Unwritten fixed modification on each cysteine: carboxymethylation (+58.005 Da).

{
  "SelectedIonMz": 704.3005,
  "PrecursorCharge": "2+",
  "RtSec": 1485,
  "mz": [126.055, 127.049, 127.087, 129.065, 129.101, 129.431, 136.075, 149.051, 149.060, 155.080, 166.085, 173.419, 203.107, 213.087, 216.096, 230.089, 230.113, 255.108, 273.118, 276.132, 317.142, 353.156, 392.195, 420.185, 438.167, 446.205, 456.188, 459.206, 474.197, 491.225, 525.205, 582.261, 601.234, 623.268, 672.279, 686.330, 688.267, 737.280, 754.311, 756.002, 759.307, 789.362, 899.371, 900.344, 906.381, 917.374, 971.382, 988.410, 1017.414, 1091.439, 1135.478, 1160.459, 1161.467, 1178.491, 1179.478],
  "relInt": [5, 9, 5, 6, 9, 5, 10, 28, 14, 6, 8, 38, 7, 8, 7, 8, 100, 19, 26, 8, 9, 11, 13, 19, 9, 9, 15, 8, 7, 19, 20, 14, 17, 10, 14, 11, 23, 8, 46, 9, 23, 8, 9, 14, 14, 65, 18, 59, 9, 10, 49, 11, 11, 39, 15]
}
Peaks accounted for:
  230.113 y2 +PN
  317.142 y3 +S
  582.261 y5 +HQ
  754.311 y7 +GD
  917.374 y8 +Y
  988.410 y9 +A
  1135.478 y10 +F
  273.118 b3 +GSQ
  420.185 b4 +F
  491.225 b5 +A
  1091.439 b10
  1178.491 b11 +S
  213.087 y2-NH3
  737.280 y7-NH3
  899.371 y8-H2O
  900.344 y8-NH3
  971.382 y9-NH3
  623.268 y11-H2O²⁺
  127.049 b2-H2O
  255.108 b3-H2O
  474.197 b5-NH3
  1160.459 b11-H2O
  1161.467 b11-NH3
  216.096 SQ internal
  276.132 QF internal
  353.156 HQS internal
  136.075 imm Y
Likeliest peptide: GSQFAYGDHQSPN
Match confidence: firm, 99%
Modifications: none
Error: +1.0 ppm
Measured neutral mass: 1406.586 Da
Termini: one end was not made by the enzyme
Stretches of unproven order: G1-Q3, G7-D8, H9-Q10, P12-N13

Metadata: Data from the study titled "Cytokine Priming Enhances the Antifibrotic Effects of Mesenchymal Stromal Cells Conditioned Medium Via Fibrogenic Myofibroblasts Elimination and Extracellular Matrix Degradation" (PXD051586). The sample is from Homo sapiens. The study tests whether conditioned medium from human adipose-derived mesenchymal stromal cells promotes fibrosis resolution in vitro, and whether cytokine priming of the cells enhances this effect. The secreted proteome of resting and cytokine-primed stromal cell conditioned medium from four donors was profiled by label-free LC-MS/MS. Sample conditions: strain: adipose-derived mesenchymal stromal cells; material: conditioned medium; treatment: none (resting); extract: proteins retained on 3 kDa filter. Protein cleavage by trypsin. Recorded on Orbitrap Fusion.